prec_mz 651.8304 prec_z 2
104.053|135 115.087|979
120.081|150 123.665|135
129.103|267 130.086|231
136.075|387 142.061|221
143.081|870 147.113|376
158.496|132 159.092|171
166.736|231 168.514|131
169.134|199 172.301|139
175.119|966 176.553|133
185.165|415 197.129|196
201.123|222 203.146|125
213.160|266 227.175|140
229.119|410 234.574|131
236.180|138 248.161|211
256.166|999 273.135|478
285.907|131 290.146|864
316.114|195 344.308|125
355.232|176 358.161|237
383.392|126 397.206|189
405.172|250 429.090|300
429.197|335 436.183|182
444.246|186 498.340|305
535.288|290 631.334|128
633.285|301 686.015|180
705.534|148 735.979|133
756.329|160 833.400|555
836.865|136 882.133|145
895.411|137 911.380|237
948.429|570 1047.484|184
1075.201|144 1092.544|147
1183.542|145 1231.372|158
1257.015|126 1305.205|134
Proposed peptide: (carb)-VLVDSLVEDDR [very high, 99%]
Modifications: carbamylation on the N-terminus; Precursor mass error: -0.0 ppm; Intensity explained: 38%; Cleavages seen: 8 of 10; Protein: Nuclear pore complex protein Nup205 (NUP205, Q92621); Location: 1524-1534; Residues the ladder does not order: S5-L6, V7-E8
Peak identities:
175.119: y_1
290.146: y_2
405.172: y_3
633.285: y_5
833.400: y_7
948.429: y_8
143.081: b_1
256.166: b_2
355.232: b_3
115.087: a_1

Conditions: The sample was sourced from Homo sapiens. Experimental condition: clinical group: histologically normal; time: adult; material: CD4+ T cells; extract: basic reversed-phase peptide fractionation; method: basic reversed-phase fractionation, LTQ Orbitrap Velos; fraction: 16. Proteins were cut into peptides with trypsin. Ions fragmented via HCD.